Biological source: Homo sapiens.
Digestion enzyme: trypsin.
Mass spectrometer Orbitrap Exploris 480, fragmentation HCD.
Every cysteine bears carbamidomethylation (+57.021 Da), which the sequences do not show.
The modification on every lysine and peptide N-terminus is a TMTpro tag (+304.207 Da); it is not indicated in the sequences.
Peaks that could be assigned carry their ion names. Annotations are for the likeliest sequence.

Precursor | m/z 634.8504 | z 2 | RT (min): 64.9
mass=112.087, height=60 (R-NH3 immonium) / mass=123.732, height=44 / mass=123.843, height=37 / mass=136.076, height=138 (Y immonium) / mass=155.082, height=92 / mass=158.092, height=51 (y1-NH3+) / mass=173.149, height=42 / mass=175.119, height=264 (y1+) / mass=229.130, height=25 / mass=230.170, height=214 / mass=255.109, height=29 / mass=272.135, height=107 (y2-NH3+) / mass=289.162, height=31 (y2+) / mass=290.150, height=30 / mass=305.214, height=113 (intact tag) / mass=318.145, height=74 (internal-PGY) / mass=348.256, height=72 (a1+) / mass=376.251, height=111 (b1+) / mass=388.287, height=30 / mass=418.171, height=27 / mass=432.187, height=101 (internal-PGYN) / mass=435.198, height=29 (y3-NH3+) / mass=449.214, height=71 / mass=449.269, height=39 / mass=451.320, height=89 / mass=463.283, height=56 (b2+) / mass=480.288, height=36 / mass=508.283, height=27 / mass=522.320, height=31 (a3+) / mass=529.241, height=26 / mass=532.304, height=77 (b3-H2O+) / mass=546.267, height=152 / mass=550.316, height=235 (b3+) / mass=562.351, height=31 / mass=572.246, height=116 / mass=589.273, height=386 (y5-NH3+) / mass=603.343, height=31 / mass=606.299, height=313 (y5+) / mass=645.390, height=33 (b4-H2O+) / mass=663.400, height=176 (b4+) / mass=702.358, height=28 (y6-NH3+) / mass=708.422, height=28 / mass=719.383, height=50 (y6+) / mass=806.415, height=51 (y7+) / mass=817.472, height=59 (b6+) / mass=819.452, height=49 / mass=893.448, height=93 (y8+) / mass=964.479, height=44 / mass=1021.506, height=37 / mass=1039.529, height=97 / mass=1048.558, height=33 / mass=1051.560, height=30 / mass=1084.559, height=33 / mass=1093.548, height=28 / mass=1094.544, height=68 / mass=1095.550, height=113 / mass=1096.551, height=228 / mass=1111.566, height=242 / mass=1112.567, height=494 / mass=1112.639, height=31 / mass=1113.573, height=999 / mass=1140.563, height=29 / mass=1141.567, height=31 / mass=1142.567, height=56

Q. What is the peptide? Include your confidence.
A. ASSIPGYNR
P(correct): 99%
Not ruled out: none

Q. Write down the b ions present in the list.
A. b1, b2, b3, b4 and b6.

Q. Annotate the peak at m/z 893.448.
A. m/z 893.448 = y8+; the last 8 residues (SSIPGYNR), charge 1+.